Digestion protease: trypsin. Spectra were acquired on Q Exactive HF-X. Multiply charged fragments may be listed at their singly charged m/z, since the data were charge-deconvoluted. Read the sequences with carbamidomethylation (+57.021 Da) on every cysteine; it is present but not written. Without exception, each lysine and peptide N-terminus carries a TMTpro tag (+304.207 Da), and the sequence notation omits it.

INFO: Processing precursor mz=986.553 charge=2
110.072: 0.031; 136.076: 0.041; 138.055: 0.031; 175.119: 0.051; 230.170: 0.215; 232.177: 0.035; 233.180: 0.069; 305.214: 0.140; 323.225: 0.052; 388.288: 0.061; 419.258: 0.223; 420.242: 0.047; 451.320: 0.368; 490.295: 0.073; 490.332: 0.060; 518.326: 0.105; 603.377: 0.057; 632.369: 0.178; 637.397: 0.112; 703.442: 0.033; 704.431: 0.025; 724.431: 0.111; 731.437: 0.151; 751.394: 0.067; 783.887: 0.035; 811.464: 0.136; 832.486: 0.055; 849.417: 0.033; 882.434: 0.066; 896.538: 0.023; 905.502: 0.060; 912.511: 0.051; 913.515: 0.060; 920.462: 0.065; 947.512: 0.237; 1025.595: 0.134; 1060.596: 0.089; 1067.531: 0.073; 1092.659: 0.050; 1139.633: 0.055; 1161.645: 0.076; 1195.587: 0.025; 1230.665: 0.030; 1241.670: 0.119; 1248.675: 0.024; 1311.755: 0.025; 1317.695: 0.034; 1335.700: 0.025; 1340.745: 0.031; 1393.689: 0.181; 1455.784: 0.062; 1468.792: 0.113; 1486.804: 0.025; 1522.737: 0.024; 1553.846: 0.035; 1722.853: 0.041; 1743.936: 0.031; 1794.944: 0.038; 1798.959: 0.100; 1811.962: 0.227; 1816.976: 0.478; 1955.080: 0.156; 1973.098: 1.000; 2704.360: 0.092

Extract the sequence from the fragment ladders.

A precursor at m/z 986.553 with charge 2+ means a neutral mass of 1971.091 Da.

y ladder from the C-terminus, baseline water + proton = 19.018:
y1 451.320: +432.302 = K(+304.21)
y2 637.397: +186.077 = W
y3 724.431: +87.034 = S
y4 811.464: +87.033 = S
y5 912.511: +101.047 = T
y6 1025.595: +113.084 = L/I
y8 1241.670: +216.075 = a mass that would fit D + T, or E + S
y9 1340.745: +99.075 = V
y11 1553.846: +213.101 = a mass that would fit N + V
The gap from the last y ion to the whole peptide (MH+) is 418.25, which corresponds to N with the terminal +304.21

b series, read from the N-terminus, starting from a proton (1.007):
b1 419.258: +418.251 = N with the terminal +304.21
b2 518.326: +99.068 = V
b3 632.369: +114.043 = N
b4 731.437: +99.068 = V
b5 832.486: +101.049 = T
b6 947.512: +115.026 = D
b7 1060.596: +113.084 = L/I
b8 1161.645: +101.049 = T
b9 1248.675: +87.030 = S
b10 1335.700: +87.025 = S
End of the b ladder to MH+ - H2O: 618.39 = a mass that would fit K(+304.21) + W

The matched sequence, NVNVTDLTSSWK, has a theoretical mass of 1971.092 Da. The ladders do not distinguish L from I.

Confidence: 99%
Assigned peaks:
451.32 → y1
947.51 → b6
419.26 → b1
632.37 → b3
731.44 → b4
305.21 → whole tag
811.46 → y4
1025.60 → y6
1241.67 → y8
637.40 → y2
724.43 → y3
518.33 → b2
1060.60 → b7
1161.65 → b8
490.33 → a2
832.49 → b5
912.51 → y5
1553.85 → y11
1317.70 → b10-H2O
703.44 → a4
1340.75 → y9
1230.67 → b9-H2O
1335.70 → b10
1248.68 → b9